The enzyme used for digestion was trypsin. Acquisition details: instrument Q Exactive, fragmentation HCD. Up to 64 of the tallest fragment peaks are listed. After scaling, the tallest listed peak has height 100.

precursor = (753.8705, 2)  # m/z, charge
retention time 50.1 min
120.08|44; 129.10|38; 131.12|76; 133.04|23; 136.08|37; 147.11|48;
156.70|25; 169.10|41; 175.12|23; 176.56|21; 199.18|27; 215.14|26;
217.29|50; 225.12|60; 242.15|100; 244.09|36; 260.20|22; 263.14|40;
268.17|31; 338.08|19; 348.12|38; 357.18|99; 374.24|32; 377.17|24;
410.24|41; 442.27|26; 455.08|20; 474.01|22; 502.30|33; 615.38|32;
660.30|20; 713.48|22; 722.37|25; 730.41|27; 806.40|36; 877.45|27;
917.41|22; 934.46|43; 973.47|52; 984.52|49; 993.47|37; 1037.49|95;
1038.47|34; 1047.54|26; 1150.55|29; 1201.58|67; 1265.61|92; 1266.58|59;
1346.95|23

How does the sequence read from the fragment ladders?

A precursor at m/z 753.8705 with charge 2+ means a neutral mass of 1505.726 Da.

The y series is read from the C-terminus and starts from water plus a proton (19.018):
y1 147.11: +128.09 = K
y2 260.20: +113.09 = L/I
y3 374.24: +114.04 = N
y4 502.30: +128.06 = Q
y5 615.38: +113.08 = L/I
y6 730.41: +115.03 = D
y7 877.45: +147.04 = M(+15.99)
y8 1037.49: +160.04 = C(+57.02)
y10 1265.61: +228.12 = maybe D + L/I, or E + V; order not shown
Step from the last y ion to MH+: 241.12 = maybe L/I + Q; order not shown

b ions read from the N-terminal end; the starting point is a proton (1.007):
b2 242.15: +241.14 = maybe L/I + Q; order not shown
b3 357.18: +115.03 = D

The complement of y 1037.49 lies 113.07 from b 357.18: L/I

Result: <gap 241.14>DLC[+57.0215]M[+15.9949]DLQNLK, incomplete where a mass is shown. Read L as L or I.

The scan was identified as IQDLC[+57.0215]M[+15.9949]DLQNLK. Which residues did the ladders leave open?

The gap of 241.14 is IQ, calculated 241.143.
Whole peptide: calculated 1505.722 Da, measured 1505.726.

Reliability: 99%
Annotated peaks: 147.11 -> y1; 260.20 -> y2; 374.24 -> y3; 502.30 -> y4; 615.38 -> y5; 730.41 -> y6; 877.45 -> y7; 1037.49 -> y8; 1150.55 -> y9; 1265.61 -> y10; 242.15 -> b2; 357.18 -> b3; 129.10 -> y1-H2O; 973.47 -> y8-CH4SO; 1201.58 -> y10-CH4SO; 225.12 -> b2-NH3; 133.04 -> C(cam) immonium